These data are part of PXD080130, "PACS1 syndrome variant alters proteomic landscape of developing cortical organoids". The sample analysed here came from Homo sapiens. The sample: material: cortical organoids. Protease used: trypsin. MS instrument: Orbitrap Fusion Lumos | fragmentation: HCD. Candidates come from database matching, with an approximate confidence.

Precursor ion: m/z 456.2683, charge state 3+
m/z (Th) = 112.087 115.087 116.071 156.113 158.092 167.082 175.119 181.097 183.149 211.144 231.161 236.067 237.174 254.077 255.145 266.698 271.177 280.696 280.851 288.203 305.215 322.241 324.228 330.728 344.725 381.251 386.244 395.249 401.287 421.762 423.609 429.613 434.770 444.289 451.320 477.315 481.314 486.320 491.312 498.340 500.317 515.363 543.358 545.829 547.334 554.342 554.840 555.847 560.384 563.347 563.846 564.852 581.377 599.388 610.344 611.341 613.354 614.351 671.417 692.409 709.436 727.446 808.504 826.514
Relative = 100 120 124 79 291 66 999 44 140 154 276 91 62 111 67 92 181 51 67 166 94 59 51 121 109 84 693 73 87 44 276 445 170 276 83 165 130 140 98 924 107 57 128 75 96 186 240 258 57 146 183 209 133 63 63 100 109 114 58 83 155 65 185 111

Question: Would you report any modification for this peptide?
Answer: Yes, as follows: a TMTpro tag on the N-terminus and phosphorylation on T4.

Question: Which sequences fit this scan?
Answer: (tmtpro)-RVQT(ph)PLLR
Confidence: 99%

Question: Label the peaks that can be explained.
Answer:
mz,ion
112.087,immonium R-NH3
158.092,y1-NH3
175.119,y1
183.149,int PL-CO
211.144,int PL
231.161,b1++
271.177,y2-NH3
280.696,b2++
288.203,y2
305.215,tag ion
324.228,int PLL
344.725,b3++
386.244,b4-H3PO4++
401.287,y3
423.609,parent-H3PO4+++
434.770,b5-H3PO4++
481.314,y4-NH3
491.312,b6-H3PO4++
498.340,y4
543.358,b2-NH3
560.384,b2
581.377,y5-H3PO4
671.417,b3-NH3
709.436,y6-H3PO4
808.504,y7-H3PO4

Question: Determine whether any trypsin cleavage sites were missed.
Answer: The chain stayed uncut after R1, which makes 1.

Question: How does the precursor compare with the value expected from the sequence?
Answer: Computed m/z 456.2679, giving +0.9 ppm error.

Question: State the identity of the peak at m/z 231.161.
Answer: The m/z 231.161 peak is b1++, meaning the first residue (R), charge 2+.

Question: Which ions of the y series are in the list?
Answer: y1, y2, y3 and y4.